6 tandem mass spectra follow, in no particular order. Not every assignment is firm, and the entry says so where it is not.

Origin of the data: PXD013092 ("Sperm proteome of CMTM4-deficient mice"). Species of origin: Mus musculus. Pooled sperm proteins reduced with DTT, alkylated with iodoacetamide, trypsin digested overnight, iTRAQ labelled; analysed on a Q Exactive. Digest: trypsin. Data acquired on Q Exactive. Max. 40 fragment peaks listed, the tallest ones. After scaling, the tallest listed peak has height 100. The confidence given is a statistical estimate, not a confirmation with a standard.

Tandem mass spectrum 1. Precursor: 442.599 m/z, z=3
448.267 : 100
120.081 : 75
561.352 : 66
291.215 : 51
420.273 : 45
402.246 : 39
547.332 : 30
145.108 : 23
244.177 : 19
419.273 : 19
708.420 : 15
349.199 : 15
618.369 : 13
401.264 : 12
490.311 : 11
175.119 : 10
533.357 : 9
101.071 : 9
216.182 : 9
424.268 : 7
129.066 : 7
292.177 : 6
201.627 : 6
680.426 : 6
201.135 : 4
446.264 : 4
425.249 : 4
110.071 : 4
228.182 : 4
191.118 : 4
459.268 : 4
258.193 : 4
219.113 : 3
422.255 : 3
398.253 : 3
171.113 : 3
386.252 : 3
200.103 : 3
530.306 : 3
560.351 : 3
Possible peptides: {"[iTRAQ4plex]-FGVIFAGAQK[iTRAQ4plex]": "99%"}
Fragment ions: 291.22: y1; 419.27: y2; 490.31: y3; 547.33: y4; 618.37: y5; 292.18: b1; 349.20: b2; 448.27: b3; 561.35: b4; 708.42: b5; 401.26: y2-H2O; 402.25: y2-NH3; 201.63: y2-NH3^2; 530.31: y4-NH3; 420.27: a3; 533.36: a4; 680.43: a5; 129.07: int. AG; 191.12: int. FA-CO; 200.10: int. AQ; 219.11: int. FA; 101.07: imm. Q; 120.08: imm. F; 145.11: whole tag

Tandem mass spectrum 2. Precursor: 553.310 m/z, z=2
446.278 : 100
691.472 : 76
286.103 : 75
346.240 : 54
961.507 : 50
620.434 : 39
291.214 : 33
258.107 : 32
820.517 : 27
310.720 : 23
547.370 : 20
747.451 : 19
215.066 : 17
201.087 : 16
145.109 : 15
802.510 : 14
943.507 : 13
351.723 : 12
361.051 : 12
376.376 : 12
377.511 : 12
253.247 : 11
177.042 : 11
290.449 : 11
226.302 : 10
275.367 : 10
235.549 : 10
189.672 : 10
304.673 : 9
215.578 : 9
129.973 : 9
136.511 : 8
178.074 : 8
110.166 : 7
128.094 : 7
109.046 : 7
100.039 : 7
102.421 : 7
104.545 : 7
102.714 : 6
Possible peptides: {"[Acetyl]-GDAEAGK[iTRAQ4plex]K[iTRAQ4plex]": "99%"}
Fragment ions: 291.21: y1; 620.43: y3; 691.47: y4; 346.24: y4^2; 820.52: y5; 446.28: y6^2; 100.04: b1; 215.07: b2; 286.10: b3; 802.51: y5-H2O; 258.11: a3; 201.09: int. AE; 145.11: whole tag

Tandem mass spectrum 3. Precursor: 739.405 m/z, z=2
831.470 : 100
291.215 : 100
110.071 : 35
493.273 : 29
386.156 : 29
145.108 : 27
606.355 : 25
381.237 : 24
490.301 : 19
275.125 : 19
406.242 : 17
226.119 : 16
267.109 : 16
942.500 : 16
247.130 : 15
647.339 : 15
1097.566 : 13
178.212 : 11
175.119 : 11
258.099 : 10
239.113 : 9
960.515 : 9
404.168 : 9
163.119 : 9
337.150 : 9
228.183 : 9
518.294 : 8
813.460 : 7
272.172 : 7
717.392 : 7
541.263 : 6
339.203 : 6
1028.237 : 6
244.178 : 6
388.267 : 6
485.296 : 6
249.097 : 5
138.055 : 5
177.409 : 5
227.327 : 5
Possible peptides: {"[iTRAQ4plex]-VHHEPQLSDK[iTRAQ4plex]": "99%"}
Fragment ions: 291.22: y1; 406.24: y2; 493.27: y3; 606.36: y4; 831.47: y6; 960.52: y7; 1097.57: y8; 244.18: b1; 381.24: b2; 518.29: b3; 647.34: b4; 717.39: y5-NH3; 813.46: y6-H2O; 942.50: y7-H2O; 490.30: a3; 226.12: int. PQ; 239.11: int. HE-CO; 247.13: int. HH-CO; 249.10: int. HE-H2O; 267.11: int. HE; 275.13: int. HH; 339.20: int. PQL; 386.16: int. HHE-H2O; 404.17: int. HHE; 541.26: int. PQLSD; 110.07: imm. H; 145.11: whole tag

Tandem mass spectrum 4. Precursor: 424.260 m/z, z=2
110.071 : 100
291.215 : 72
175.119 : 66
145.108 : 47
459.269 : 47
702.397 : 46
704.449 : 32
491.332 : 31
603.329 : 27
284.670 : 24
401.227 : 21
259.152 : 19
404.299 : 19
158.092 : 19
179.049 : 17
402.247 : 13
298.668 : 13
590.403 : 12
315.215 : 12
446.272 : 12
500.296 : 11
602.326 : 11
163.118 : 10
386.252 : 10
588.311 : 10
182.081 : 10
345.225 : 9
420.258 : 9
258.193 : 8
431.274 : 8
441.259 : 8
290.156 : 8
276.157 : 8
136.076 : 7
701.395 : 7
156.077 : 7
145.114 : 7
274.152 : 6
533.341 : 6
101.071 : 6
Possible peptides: {"[iTRAQ4plex]-SLTGLGR": "45%", "something unlisted": "55%"}
Fragment ions: 175.12: y1; 402.25: y4; 345.23: b2; 446.27: b3; 158.09: y1-NH3; 145.11: whole tag

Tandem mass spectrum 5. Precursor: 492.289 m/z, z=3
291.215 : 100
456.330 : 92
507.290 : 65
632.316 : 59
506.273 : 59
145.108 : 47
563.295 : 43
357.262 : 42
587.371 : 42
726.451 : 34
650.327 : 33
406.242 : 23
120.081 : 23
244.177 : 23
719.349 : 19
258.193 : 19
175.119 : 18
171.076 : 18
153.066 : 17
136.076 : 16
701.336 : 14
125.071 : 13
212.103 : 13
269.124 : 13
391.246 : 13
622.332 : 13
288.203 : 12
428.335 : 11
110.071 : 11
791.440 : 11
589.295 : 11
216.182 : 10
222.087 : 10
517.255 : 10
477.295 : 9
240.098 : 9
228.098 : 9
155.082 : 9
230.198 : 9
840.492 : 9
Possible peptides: {"[iTRAQ4plex]-IVVMPGGGITDK[iTRAQ4plex]": "99%"}
Fragment ions: 291.22: y1; 406.24: y2; 507.29: y3; 791.44: y7; 258.19: b1; 357.26: b2; 456.33: b3; 587.37: b4; 230.20: a1; 428.34: a3; 155.08: int. PG; 212.10: int. PGG; 269.12: int. PGGG; 145.11: whole tag

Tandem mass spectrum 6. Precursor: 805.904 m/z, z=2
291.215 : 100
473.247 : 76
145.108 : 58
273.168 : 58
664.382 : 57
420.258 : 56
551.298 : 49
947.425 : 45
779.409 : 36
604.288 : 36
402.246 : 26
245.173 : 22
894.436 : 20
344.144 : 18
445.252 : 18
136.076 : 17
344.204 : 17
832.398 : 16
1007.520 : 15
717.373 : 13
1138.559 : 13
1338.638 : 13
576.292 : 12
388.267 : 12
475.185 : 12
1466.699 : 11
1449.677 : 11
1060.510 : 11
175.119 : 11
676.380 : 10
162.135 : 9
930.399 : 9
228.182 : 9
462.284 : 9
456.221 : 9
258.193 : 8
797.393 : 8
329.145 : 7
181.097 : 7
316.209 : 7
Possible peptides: {"[iTRAQ4plex]-QAEMLDDLMEK[iTRAQ4plex]": "99%"}
Fragment ions: 291.22: y1; 420.26: y2; 551.30: y3; 664.38: y4; 779.41: y5; 894.44: y6; 1007.52: y7; 1138.56: y8; 1338.64: y10; 273.17: b1; 344.20: b2; 473.25: b3; 604.29: b4; 717.37: b5; 832.40: b6; 947.43: b7; 1060.51: b8; 402.25: y2-H2O; 456.22: b3-NH3; 930.40: b7-NH3; 245.17: a1; 316.21: a2; 445.25: a3; 576.29: a4; 797.39: precursor-NH3^2; 344.14: int. LDD; 475.19: int. MLDD; 145.11: whole tag